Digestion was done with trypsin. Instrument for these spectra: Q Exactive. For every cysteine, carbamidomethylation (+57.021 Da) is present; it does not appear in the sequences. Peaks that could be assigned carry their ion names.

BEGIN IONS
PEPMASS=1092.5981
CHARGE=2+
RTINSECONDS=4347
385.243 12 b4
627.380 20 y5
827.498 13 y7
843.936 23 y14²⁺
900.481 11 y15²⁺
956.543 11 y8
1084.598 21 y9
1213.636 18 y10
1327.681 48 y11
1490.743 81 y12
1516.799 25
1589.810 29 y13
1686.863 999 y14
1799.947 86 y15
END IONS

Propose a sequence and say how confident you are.
VSVVIPVYNEQESLPELIR (99%)

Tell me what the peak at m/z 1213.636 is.
The ion observed at m/z 1213.636 is y10. It represents the last 10 residues (EQESLPELIR), charge 1+.

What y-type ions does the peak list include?
y5, y7, y8, y9, y10, y11, y12, y13, y14 and y15.